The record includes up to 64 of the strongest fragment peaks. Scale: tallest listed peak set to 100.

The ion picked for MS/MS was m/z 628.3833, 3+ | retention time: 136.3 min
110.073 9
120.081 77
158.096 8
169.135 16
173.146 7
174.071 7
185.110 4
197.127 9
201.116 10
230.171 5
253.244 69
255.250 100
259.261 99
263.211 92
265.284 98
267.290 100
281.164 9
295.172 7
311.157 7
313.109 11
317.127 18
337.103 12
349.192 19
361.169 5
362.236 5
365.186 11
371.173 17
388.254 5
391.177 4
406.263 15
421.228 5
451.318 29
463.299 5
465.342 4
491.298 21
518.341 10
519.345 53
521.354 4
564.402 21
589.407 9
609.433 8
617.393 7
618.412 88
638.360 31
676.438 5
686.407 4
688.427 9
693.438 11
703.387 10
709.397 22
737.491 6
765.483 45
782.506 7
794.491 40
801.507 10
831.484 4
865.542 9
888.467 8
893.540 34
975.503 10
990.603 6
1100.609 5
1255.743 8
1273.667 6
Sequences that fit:
1) [TMTpro]-TLVFQPVTELK[TMTpro] (confidence 99%)
Elemental formula: C76[13C]14H149N15[15N]4O23
Theoretical neutral mass: 1882.1425 Da
Precursor error: -7.6 ppm
Intensity explained: 30%
Backbone bonds with an ion: 9 of 10
What each peak is:
451.318	y1 +K[TMTpro]
564.402	y2 +L
693.438	y3 +E
794.491	y4 +T
406.263	b1 +[TMTpro]-T
519.345	b2 +L
618.412	b3 +V
765.483	b4 +F
893.540	b5 +Q
737.491	a4
865.542	a5
120.081	imm F

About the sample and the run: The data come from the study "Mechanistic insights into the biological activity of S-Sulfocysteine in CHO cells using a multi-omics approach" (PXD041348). Biological source: Cricetulus griseus. Conditions of this sample: run type: fraction series; strain: CHO-K1 GS; material: cells; extract: tryptic peptides, high pH reversed-phase fraction; fraction: fraction 4. The protein sample was treated with trypsin for digestion. The instrument used was timsTOF Pro.